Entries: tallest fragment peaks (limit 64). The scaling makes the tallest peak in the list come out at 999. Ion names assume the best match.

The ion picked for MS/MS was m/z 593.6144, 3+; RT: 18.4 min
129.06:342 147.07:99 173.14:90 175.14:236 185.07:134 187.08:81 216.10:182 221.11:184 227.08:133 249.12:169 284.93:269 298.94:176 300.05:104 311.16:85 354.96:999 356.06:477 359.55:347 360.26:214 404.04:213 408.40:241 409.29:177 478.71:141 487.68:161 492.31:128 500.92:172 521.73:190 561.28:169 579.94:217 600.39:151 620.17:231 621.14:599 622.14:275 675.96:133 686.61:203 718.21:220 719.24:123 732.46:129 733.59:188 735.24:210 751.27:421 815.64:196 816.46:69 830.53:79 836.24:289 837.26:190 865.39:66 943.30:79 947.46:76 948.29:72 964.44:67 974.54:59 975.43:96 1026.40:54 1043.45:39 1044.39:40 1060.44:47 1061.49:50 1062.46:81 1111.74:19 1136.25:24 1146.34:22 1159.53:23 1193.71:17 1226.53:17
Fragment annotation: 173.14 (b3++), 175.14 (y1), 311.16 (b5++), 359.55 (b6++), 404.04 (y3), 408.40 (b7++), 579.94 (y10++ or b10++), 620.17 (y5), 621.14 (b5), 622.14 (b5 M+1), 735.24 (y6), 836.24 (y7), 837.26 (y7 M+1), 943.30 (b8), 964.44 (y8), 1026.40 (b9-H2O), 1043.45 (y9-H2O), 1044.39 (b9), 1061.49 (y9), 1159.53 (b10)
Ranked matches:
#1 TSRFEPPQTDTDTQR (confidence 99%)
PTMs: none; Molecular formula: C73H115N23O29; Theoretical neutral mass: 1777.8231 Da; Error: -1.0 ppm; Cleavages seen: 9 of 14; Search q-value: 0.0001; Observed mass: 1777.821 Da

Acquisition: The analysed material came from Xenopus laevis. Sample details: material: egg extract; extract: biotinylated H3.3 N-terminal tail peptide pull-down, streptavidin beads. Protein cleavage by trypsin. Acquisition: HCD on Orbitrap Fusion. Expect fragment mass errors of up to 0.5 m/z.